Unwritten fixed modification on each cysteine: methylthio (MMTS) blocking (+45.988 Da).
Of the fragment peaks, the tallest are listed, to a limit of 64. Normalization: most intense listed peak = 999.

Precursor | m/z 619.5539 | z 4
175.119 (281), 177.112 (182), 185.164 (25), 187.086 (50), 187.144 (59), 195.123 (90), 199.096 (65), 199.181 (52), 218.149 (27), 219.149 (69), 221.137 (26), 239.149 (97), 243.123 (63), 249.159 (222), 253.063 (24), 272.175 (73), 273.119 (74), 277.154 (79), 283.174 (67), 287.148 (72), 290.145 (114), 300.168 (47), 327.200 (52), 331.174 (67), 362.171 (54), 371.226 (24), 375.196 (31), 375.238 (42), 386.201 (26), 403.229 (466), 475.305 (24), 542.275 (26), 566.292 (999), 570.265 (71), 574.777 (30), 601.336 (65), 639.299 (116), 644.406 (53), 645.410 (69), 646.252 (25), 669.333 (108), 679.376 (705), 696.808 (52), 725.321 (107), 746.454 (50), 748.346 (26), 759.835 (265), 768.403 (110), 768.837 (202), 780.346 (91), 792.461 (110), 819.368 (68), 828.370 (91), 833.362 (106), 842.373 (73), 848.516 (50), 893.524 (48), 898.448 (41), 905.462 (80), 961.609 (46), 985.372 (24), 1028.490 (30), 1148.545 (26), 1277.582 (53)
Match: VFDAHVVHQDEN(deam)GSFLLYIDR
Probability correct: 0.98
Precursor error: -0.1 ppm
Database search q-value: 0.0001
Protein match: 3-isopropylmalate dehydratase (LEU1, P07264)
Residues: 16-36
Protein's organism: Saccharomyces cerevisiae
Neutral mass: 2474.186 Da
Interpreted peaks:
| m/z | ion |
|---|---|
| 566.292 | y(4) |
| 679.376 | y(5) |
| 403.229 | y(3) |
| 175.119 | y(1) |
| 759.835 | b(14)-H2O++ |
| 249.159 | LY-CO internal |
| 768.837 | b(14)++ |
| 639.299 | b(11)++ |
| 290.145 | y(2) |
| 792.461 | y(6) |
| 768.403 | b(7) |
| 669.333 | b(6) |
| 725.321 | b(13)++ |
| 833.362 | b(15)-H2O++ |
| 905.462 | b(8) |
| 277.154 | LY internal |
| 273.119 | y(2)-NH3 |
| 842.373 | b(15)++ |
| 570.265 | b(5) |
| 219.149 | a(2) |
| 362.171 | b(3) |
| 1277.582 | b(11) |
| 696.808 | b(12)++ |
| 574.777 | b(10)++ |
| 1148.545 | b(10) |
| 386.201 | y(3)-NH3 |

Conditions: The material is from Saccharomyces cerevisiae. Recorded for this sample: material: whole cell lysate, affinity pulldown eluate; medium: YPD; time: mid-exponential phase. Digestion enzyme: trypsin. Instrument: Q Exactive.